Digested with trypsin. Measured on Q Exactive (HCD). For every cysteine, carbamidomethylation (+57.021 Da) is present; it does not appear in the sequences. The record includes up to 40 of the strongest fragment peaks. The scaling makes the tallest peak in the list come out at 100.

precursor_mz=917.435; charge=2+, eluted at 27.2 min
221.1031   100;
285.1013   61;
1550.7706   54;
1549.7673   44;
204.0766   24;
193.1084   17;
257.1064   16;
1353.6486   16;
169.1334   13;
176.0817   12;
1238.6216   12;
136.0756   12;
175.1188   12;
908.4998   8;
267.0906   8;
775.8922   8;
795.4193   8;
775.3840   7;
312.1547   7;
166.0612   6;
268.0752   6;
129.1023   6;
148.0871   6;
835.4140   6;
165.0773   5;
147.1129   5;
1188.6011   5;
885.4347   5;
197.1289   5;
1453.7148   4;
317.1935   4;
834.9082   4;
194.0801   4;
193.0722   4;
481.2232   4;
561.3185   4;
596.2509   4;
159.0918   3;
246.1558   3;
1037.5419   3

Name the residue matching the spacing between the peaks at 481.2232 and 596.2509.
The two peaks differ by 115.0277; this matches aspartate (D), residue mass 115.0269.

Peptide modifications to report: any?
Yes, as follows: oxidation on M1.

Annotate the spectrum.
{"221.1031": "b2-CH4SO", "285.1013": "b2", "1550.7706": "y14 M+1", "1549.7673": "y14", "257.1064": "a2", "1353.6486": "y12", "169.1334": "internal PV-CO", "1238.6216": "y11", "175.1188": "y1", "908.4998": "y8", "267.0906": "b2-H2O", "775.8922": "y14(2+) M+1", "795.4193": "y7", "775.3840": "y14(2+)", "312.1547": "internal PVD", "835.4140": "y15-H2O(2+) M+1", "885.4347": "p-CH4SO(2+)", "197.1289": "internal PV", "317.1935": "y3", "834.9082": "y15-H2O(2+)", "481.2232": "b4", "561.3185": "y5", "596.2509": "b5", "246.1558": "y2", "1037.5419": "y9"}

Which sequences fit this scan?
M(+15.99)HPVDSNELSFMLAAR [99%]

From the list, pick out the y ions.
y1, y2, y3, y5, y7, y8, y9, y11, y12 and y14.

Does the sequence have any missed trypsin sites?
Count: 0.

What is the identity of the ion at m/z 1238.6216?
The ion observed at m/z 1238.6216 is y11. It represents the last 11 residues (SNELSFMLAAR), charge 1+.

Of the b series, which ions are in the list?
b2, b4 and b5.